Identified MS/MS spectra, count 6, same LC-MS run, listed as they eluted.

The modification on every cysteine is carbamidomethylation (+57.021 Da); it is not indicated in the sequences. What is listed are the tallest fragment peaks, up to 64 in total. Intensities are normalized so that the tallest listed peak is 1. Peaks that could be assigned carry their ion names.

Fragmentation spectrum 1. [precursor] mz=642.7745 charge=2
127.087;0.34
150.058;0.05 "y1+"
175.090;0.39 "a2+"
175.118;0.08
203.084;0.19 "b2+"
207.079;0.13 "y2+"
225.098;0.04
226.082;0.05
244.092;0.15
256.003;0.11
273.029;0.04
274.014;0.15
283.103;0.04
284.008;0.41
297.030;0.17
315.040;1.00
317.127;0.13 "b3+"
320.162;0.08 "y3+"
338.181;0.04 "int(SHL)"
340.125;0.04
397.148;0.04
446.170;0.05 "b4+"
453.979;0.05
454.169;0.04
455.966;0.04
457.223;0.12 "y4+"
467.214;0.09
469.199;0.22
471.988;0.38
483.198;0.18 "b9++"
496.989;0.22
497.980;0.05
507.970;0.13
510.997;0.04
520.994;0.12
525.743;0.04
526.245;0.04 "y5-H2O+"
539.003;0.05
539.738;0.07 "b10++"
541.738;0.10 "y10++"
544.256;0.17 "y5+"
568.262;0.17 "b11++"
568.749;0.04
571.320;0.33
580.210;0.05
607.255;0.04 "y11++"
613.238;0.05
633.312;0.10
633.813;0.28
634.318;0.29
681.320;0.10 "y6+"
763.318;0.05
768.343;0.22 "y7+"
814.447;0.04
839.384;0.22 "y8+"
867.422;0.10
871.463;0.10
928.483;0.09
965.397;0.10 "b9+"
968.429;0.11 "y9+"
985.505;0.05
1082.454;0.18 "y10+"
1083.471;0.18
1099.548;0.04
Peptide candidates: {"AMNEASHSHLGM": "very high, 99%"}
Elemental formula: C51H81N17O18S2 | Calculated mass: 1283.5387 Da | Mass error: -3.3 ppm | Precursor neutral mass: 1283.534 Da | Residues the ladder does not order: none

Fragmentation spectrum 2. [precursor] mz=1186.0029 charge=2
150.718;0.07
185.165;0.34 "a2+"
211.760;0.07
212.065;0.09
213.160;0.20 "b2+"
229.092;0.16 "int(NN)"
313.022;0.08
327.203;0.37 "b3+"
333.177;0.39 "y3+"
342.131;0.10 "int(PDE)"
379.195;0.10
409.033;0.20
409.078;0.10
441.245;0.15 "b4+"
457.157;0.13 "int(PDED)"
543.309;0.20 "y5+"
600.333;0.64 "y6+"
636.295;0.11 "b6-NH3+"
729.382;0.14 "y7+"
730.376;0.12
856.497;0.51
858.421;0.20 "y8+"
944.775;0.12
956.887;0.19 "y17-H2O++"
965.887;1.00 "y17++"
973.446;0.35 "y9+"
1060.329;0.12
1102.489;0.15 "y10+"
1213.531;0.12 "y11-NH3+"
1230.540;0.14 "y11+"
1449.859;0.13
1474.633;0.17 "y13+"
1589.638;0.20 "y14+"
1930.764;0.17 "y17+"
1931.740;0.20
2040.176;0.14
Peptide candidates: {"VINNPDEDDEQEDEEGPLGEK": "very high, 99%"}
Elemental formula: C96H147N25O45 | Calculated mass: 2369.9983 Da | Mass error: -3.0 ppm | Precursor neutral mass: 2369.991 Da | Residues the ladder does not order: V1-I2, P5-E7, D9-E10, P17-L18, G19-K21

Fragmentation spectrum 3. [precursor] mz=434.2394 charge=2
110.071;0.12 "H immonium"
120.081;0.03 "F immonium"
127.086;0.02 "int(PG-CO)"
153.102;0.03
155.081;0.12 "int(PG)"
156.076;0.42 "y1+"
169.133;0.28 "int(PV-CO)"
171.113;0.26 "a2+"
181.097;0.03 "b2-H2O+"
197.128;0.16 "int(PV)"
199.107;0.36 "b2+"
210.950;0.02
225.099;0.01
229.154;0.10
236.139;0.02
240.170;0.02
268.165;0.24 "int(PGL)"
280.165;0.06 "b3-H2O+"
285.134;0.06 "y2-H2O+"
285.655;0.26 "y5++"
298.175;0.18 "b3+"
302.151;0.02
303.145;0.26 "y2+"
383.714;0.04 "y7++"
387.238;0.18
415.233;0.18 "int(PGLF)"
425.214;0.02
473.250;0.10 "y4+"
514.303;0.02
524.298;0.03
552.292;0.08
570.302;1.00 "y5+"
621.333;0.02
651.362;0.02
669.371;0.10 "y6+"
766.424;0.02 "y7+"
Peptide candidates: {"TPVPGLFH": "very high, 99%"}
Elemental formula: C42H62N10O10 | Calculated mass: 866.4650 Da | Mass error: -0.9 ppm | Precursor neutral mass: 866.464 Da | Residues the ladder does not order: G5-L6

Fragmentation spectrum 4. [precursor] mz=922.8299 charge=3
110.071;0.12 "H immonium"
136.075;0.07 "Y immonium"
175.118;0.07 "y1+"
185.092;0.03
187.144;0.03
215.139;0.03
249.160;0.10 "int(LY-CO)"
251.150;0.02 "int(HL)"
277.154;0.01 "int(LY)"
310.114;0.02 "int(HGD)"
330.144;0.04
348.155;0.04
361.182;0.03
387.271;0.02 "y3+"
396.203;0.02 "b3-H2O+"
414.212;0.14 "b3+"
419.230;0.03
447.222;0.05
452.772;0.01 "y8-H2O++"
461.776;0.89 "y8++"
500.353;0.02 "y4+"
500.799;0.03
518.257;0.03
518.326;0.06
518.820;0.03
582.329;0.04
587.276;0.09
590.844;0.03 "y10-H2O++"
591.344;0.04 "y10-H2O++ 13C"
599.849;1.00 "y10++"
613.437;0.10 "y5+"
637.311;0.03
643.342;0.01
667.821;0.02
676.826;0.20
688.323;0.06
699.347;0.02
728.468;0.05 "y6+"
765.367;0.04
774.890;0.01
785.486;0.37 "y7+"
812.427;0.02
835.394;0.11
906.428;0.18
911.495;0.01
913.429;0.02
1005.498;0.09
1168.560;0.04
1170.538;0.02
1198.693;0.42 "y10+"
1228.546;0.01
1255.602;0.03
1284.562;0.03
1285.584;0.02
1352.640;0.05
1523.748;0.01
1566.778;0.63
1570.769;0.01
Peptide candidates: {"[Acetyl]-KGWGGEDVHLYRKYLHGDLIVIR": "high, 90%"}
Elemental formula: C128H196N36O33 | Calculated mass: 2765.4766 Da | Mass error: -3.1 ppm | Precursor neutral mass: 2765.468 Da | Residues the ladder does not order: K1-W3, G4-K13, Y14-L15, V21-I22

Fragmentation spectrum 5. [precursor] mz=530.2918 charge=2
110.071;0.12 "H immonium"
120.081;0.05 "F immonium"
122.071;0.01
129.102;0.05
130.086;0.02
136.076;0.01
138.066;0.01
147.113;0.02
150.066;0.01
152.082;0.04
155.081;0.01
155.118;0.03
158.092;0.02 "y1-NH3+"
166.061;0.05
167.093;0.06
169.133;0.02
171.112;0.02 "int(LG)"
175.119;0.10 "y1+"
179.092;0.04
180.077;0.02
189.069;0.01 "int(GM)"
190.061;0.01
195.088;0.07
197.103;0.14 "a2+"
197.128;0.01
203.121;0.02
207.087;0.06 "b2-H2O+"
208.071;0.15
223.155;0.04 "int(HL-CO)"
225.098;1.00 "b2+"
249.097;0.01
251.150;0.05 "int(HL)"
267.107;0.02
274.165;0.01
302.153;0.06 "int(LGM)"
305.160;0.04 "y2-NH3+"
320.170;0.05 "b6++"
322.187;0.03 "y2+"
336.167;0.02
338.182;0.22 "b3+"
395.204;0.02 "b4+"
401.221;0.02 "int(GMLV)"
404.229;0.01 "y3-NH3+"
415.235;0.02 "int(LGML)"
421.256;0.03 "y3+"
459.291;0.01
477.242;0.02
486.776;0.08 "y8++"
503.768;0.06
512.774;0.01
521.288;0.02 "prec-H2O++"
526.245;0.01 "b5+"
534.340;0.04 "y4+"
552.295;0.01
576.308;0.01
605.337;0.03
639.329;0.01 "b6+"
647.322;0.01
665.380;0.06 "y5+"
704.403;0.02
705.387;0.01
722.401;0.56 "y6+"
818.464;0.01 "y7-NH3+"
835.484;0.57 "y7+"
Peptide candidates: {"SHLGMLVFR": "very high, 99%"}
Elemental formula: C48H78N14O11S | Calculated mass: 1058.5695 Da | Mass error: -0.4 ppm | Precursor neutral mass: 1058.569 Da | Residues the ladder does not order: none

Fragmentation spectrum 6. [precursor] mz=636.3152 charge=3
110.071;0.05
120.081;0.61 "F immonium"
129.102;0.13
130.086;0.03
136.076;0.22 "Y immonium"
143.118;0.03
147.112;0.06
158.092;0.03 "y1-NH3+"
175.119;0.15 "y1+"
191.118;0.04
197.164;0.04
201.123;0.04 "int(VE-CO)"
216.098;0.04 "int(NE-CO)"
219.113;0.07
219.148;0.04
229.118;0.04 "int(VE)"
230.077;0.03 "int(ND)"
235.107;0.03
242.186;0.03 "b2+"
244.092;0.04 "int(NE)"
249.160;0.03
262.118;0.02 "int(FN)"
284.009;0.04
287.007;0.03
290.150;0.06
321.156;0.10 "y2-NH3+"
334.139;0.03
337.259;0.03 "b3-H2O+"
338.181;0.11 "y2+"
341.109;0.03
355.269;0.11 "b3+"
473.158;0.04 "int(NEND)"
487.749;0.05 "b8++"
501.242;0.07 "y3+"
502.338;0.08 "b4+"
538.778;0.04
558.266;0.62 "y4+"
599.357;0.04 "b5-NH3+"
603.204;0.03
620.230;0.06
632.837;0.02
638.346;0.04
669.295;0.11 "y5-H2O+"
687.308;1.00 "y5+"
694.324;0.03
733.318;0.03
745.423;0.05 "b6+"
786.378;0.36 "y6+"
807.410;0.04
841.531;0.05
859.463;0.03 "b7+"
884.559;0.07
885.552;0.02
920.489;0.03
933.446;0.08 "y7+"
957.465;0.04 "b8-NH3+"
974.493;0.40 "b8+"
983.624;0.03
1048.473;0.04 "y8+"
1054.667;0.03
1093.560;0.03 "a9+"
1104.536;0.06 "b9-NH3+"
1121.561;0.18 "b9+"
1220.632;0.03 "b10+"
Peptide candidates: {"KLIFNENDFVEGYYR": "very high, 99%"}
Elemental formula: C89H127N21O26 | Calculated mass: 1905.9261 Da | Mass error: -1.2 ppm | Precursor neutral mass: 1905.924 Da | Residues the ladder does not order: K1-L2, N5-E6

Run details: The sample analysed here came from Homo sapiens. Tandem mass spectra were obtained by HCD.